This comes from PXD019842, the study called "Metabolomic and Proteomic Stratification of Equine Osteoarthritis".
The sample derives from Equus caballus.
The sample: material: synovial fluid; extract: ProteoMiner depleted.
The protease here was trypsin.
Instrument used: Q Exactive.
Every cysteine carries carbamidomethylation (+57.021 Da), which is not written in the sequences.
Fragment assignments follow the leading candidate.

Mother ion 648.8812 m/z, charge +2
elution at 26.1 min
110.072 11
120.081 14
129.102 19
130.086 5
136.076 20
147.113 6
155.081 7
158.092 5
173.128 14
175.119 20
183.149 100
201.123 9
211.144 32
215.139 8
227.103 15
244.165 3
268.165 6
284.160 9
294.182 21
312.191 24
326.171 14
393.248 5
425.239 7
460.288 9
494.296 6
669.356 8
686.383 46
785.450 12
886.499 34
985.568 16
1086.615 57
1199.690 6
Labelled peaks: y1-NH3 (158.092), int. TV-CO (173.128), y1 (175.119), a2 (183.149), int. TV (201.123), b2 (211.144), int. IT (215.139), int. PE (227.103), b3-H2O (294.182), b3 (312.191), int. VPE (326.171), b4-H2O (393.248), int. VPEV (425.239), y4 (460.288), b5-H2O (494.296), y6-NH3 (669.356), y6 (686.383), y7 (785.450), y8 (886.499), y9 (985.568), y10 (1086.615), y11 (1199.690)
Best candidate: PITVTVPEVVSR (0.99)
Chemical formula: C58H101N15O18
Bond coverage: 8 of 11
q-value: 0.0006
Peptide ends: one end was not made by the enzyme
Order taken from the database: P7-E8, V9-S11